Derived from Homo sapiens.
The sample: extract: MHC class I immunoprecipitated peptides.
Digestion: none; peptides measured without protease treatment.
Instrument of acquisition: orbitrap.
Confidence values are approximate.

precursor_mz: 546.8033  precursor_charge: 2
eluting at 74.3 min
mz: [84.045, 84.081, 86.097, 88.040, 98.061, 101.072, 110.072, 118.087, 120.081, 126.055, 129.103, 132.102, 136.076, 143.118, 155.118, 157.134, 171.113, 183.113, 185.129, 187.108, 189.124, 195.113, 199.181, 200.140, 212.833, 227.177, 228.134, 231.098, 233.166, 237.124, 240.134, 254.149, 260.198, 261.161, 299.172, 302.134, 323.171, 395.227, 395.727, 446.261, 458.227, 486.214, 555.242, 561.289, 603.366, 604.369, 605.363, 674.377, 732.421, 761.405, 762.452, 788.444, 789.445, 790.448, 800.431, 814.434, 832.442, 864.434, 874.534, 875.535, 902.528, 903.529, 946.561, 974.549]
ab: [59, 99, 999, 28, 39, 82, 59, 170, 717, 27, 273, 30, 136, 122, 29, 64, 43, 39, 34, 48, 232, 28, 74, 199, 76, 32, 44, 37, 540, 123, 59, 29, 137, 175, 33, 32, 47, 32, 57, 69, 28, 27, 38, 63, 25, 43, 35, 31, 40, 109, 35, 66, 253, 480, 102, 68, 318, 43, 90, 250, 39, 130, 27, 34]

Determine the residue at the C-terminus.
Residue: leucine or isoleucine (L/I).

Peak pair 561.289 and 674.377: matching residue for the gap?
The separation is 113.088, consistent with leucine or isoleucine (L/I) at residue mass 113.084.

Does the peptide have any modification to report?
None.

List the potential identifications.
FLASLDGEKL
Assignment confidence: 99%

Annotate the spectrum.
  132.102 y1
  260.198 y2
  446.261 y4
  561.289 y5
  674.377 y6
  761.405 y7
  832.442 y8
  261.161 b2
  814.434 y8-H2O
  233.166 a2
  157.134 int LA-CO
  185.129 int LA
  84.045 immonium E-H2O
  84.081 immonium K-NH3
  86.097 immonium L/I
  88.040 immonium D
  120.081 immonium F

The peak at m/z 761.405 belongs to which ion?
The ion at m/z 761.405 is y7, corresponding to the last 7 residues (SLDGEKL), charge 1+.